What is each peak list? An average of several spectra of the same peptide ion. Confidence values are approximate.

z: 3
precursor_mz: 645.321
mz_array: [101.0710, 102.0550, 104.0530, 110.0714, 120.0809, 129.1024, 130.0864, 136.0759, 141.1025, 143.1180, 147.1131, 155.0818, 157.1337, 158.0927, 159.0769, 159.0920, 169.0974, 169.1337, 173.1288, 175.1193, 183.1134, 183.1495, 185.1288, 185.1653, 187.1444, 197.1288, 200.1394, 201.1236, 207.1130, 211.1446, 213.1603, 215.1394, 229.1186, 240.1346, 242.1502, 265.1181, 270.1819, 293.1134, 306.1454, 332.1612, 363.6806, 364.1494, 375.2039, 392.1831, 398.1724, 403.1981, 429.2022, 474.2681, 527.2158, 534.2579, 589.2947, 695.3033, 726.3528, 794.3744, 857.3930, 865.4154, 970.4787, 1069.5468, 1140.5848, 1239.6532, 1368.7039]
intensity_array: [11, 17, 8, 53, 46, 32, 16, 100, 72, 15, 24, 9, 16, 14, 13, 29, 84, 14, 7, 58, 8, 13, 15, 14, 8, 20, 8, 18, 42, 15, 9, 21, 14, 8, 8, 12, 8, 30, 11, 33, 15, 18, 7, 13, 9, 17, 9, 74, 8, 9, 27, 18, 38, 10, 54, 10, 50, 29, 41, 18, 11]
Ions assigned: 175.1193 is y1+ +R, 474.2681 is y4+ +GLE, 589.2947 is y5+ +D, 726.3528 is y6+ +H, 363.6806 is y6++, 857.3930 is y7+ +M, 429.2022 is y7++, 970.4787 is y8+ +I, 1069.5468 is y9+ +V, 1140.5848 is y10+ +A, 1239.6532 is y11+ +V, 1368.7039 is y12+ +E, 169.0974 is b2+ +PA, 332.1612 is b3+ +Y, 403.1981 is b4+ +A, 695.3033 is b6+ +YE, 794.3744 is b7+ +V, 865.4154 is b8+ +A, 158.0927 is y1-NH3+, 141.1025 is a2+, 375.2039 is a4+, 185.1653 is VI-CO internal, 201.1236 is EV-CO internal, 213.1603 is VI internal, 229.1186 is EV internal, 265.1181 is YE-CO internal, 270.1819 is VAV internal, 293.1134 is YE internal, 306.1454 is AYA internal, 364.1494 is AYE internal, 392.1831 is YEV internal, 398.1724 is YAY internal, 527.2158 is YAYE internal, 102.0550 is immonium E, 104.0530 is immonium M, 110.0714 is immonium H, 136.0759 is immonium Y
Best match: PAYAYEVAVIMHDGLER (0.99)
Modified residues: none; Share of listed intensity explained: 72%; Backbone bonds with an ion: 13 of 16; Protein match: Pyruvate dehydrogenase E1 component (aceE, P0AFG8); Location: 661-677; Taxon: Escherichia coli; Residues whose order the peaks leave open: P1-A2, G14-E16

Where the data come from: The sample was taken from Escherichia coli. Ion dissociation was performed by HCD.